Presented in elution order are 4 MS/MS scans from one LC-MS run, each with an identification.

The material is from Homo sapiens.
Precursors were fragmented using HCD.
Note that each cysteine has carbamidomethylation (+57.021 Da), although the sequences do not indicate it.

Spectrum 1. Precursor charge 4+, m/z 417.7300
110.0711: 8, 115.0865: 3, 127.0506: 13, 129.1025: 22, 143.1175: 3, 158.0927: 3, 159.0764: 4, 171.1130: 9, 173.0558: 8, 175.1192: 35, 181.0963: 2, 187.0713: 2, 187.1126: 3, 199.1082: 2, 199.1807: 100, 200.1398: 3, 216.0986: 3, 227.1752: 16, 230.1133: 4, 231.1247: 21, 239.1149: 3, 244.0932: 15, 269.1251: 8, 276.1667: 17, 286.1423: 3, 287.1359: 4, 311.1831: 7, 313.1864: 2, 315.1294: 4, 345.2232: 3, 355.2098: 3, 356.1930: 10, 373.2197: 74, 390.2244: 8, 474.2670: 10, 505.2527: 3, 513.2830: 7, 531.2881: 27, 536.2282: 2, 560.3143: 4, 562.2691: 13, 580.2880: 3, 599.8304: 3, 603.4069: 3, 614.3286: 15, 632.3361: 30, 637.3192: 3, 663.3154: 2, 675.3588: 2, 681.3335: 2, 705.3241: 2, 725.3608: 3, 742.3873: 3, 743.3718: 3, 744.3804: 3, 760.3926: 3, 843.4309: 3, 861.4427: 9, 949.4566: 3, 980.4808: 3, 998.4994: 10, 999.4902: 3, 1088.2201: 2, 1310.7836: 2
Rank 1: (ac)-ICLLKHTQTGTPTR
Match confidence: 99%
Modifications: acetylation on the N-terminus
Molecular formula: C71H122N22O22S
Error: +5.0 ppm
Share of listed intensity explained: 70%
Protein match: Coagulation factor XI (F11, P03951)
Measured neutral mass: 1666.891 Da
Residues the ladder does not order: I1-K5
Assignments: internal LL-CO (199.1807) | y3 (373.2197) | y1 (175.1192) | y6 (632.3361) | y5 (531.2881) | y2 (276.1667) | internal LL (227.1752) | y6-H2O (614.3286) | y9 (998.4994) | y4 (474.2670) | y3-NH3 (356.1930) | y8 (861.4427) | internal TP-CO (171.1130) | internal QTG-H2O (269.1251) | imm. H (110.0711) | y5-H2O (513.2830) | internal TG (159.0764) | internal TQ (230.1133) | internal QTG (287.1359) | y7 (760.3926) | y7-NH3 (743.3718) | internal HT (239.1149) | y8-H2O (843.4309) | y3 2+ (187.1126) | y1-NH3 (158.0927) | y7-H2O (742.3873) | y3-H2O (355.2098) | internal TP (199.1082) | internal TP-H2O (181.0963)

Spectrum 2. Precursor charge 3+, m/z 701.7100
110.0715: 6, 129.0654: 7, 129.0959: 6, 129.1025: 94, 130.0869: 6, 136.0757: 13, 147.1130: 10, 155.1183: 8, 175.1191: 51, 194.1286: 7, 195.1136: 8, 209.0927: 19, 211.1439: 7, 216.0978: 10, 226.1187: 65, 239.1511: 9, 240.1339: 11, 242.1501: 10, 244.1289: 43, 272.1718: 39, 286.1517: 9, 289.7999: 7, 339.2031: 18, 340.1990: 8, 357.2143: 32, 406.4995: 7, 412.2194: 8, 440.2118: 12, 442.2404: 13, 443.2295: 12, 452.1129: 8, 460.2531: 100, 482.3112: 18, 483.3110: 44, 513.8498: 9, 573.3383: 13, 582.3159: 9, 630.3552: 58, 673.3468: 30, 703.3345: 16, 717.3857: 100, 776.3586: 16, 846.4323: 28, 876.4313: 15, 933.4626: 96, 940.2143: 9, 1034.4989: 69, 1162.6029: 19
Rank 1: (carb)-QRNLCLLKTSESGLPSTR
Match confidence: 90%
Modifications: carbamylation on the N-terminus
Molecular formula: C86H151N29O30S
Error: +8.5 ppm
Share of listed intensity explained: 47%
Protein match: Coagulation factor XI (F11, P03951)
Measured neutral mass: 2102.108 Da
Residues the ladder does not order: Q1-L7, P15-T17
Assignments: y7 (717.3857) | y4 (460.2531) | y9 (933.4626) | y10 (1034.4989) | y6 (630.3552) | y1 (175.1191) | y8 (846.4323) | y11 (1162.6029) | y5 (573.3383) | y4-H2O (442.2404) | y4-NH3 (443.2295) | internal LP (211.1439)

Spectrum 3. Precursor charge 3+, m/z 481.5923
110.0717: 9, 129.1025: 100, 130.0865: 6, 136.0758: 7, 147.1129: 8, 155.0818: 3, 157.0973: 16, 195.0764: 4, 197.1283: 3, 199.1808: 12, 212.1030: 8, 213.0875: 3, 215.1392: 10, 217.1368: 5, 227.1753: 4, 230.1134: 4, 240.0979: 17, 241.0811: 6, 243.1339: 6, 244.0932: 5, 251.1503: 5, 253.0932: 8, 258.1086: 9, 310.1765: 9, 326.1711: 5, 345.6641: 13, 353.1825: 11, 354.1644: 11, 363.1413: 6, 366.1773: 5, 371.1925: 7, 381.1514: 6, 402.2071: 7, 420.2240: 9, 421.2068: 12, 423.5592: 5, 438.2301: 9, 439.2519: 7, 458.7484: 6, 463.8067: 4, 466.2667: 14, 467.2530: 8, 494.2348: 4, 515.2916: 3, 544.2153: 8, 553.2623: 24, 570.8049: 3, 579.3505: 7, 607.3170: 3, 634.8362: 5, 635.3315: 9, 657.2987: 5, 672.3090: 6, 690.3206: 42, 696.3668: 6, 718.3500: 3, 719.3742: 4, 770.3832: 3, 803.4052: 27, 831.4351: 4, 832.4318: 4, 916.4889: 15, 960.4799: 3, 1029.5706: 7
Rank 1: GVQEIIIHDQYK
Match confidence: 99%
Modifications: none
Molecular formula: C65H103N17O20
Error: -1.0 ppm
Share of listed intensity explained: 78%
Protein match: Coagulation factor XI (F11, P03951)
Measured neutral mass: 1441.755 Da
Residues the ladder does not order: G1-V2, Q3-E4
Assignments: a2 (129.1025) | y5 (690.3206) | y6 (803.4052) | y4 (553.2623) | internal QE-H2O (240.0979) | b2 (157.0973) | y7 (916.4889) | y5 2+ (345.6641) | y3-NH3 (421.2068) | internal II-CO (199.1808) | internal QEI-H2O (353.1825) | internal EI-CO (215.1392) | y3-H2O (420.2240) | internal QE (258.1086) | y3 (438.2301) | imm. H (110.0717) | y10-NH3 2+ (635.3315) | y2 (310.1765) | internal HD (253.0932) | y1 (147.1129) | internal HDQY (544.2153) | y6 2+ (402.2071) | y8 (1029.5706) | internal QEI (371.1925) | imm. Y (136.0758) | internal HDQ (381.1514) | y1-NH3 (130.0865) | y5-H2O (672.3090) | internal EI (243.1339) | y7 2+ (458.7484) | internal IH (251.1503) | y10-H2O 2+ (634.8362) | internal DQ (244.0932) | internal IHD (366.1773) | internal QE-CO (230.1134) | internal IHDQ (494.2348) | internal II (227.1753) | y8 2+ (515.2916) | y9-H2O 2+ (570.8049)

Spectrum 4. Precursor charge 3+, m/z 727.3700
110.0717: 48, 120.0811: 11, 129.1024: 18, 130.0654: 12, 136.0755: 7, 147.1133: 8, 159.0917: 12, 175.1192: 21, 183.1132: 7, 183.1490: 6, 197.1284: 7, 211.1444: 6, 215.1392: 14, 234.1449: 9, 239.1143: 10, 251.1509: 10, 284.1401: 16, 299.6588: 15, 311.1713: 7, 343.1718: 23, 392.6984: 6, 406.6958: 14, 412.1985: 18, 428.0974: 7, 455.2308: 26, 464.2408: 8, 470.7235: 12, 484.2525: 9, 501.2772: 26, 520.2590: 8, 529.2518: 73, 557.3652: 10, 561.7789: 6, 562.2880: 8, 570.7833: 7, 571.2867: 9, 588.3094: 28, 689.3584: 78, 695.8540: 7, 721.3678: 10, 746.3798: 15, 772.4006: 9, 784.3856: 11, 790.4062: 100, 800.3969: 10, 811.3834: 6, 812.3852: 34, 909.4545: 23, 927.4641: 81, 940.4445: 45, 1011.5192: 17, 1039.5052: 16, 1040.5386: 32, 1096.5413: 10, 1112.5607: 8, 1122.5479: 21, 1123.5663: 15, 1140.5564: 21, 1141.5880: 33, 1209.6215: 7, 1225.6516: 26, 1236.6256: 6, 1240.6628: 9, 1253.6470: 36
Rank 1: RGEWPWQVTLHTTSPTQR
Match confidence: 99%
Modifications: none
Molecular formula: C97H146N30O28
Error: -1.9 ppm
Share of listed intensity explained: 85%
Protein match: Coagulation factor XI (F11, P03951)
Measured neutral mass: 2179.088 Da
Residues the ladder does not order: R1-E3, P5-W6, P15-Q17
Assignments: y7 (790.4062) | y8 (927.4641) | y6 (689.3584) | b4 (529.2518) | imm. H (110.0717) | b7 (940.4445) | b10 (1253.6470) | b6 (812.3852) | y10 (1141.5880) | y9 (1040.5386) | y5 (588.3094) | y8-H2O 2+ (455.2308) | a10 (1225.6516) | y4 (501.2772) | y8-H2O (909.4545) | b3 (343.1718) | b9-H2O (1122.5479) | y1 (175.1192) | b9 (1140.5564) | internal PWQ (412.1985) | a8 (1011.5192) | internal WP (284.1401) | b8 (1039.5052) | b12 2+ (746.3798) | internal TL (215.1392) | b6 2+ (406.6958) | imm. W (159.0917) | b7 2+ (470.7235) | a6 (784.3856) | internal LH (251.1509) | internal HT (239.1143) | prec-H2O 3+ (721.3678) | y11 (1240.6628) | y4-NH3 (484.2525) | y5-NH3 (571.2867) | y7-H2O (772.4006) | y8 2+ (464.2408) | b8 2+ (520.2590) | a9 (1112.5607) | internal TL-H2O (197.1284) | b9 2+ (570.7833) | b11 2+ (695.8540) | b10-NH3 (1236.6256) | b9-H2O 2+ (561.7789)